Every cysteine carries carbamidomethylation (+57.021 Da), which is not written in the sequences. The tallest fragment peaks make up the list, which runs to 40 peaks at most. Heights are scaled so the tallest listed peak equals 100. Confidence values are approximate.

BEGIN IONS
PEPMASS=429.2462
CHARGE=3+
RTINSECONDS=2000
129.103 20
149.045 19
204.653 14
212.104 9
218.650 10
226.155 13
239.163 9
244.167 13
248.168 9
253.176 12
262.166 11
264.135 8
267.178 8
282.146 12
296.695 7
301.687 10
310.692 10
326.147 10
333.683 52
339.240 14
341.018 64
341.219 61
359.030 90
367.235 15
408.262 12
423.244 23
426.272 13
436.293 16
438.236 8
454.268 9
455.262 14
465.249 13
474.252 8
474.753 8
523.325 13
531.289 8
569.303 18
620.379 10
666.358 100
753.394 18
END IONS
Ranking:
1) PKLPPSPNNPPK (0.99)
Modified residues: none
Share of listed intensity explained: 62%
Cleavages seen: 9 of 11
Species: Homo sapiens
Order not shown by the fragments: P1-K2, P11-K12
Ion assignments: y2 = 244.167, y3 = 341.219, y4 = 455.262, y5 = 569.303, y6 = 666.358, y6^2 = 333.683, y7 = 753.394, y9^2 = 474.252, b2 = 226.155, b3 = 339.240, b4 = 436.293, b4^2 = 218.650, b5^2 = 267.178, b6 = 620.379, b6^2 = 310.692, y1-H2O = 129.103, y4-NH3 = 438.236, y9-H2O^2 = 465.249, b6-H2O^2 = 301.687, precursor-H2O^3 = 423.244, internal-PN = 212.104, internal-PPS-H2O = 264.135, internal-PPS = 282.146, internal-PNN = 326.147, y9^2 isotope = 474.753

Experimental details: Sampled organism(s): Homo sapiens. Protein cleavage by trypsin. Precursor fragmentation: HCD.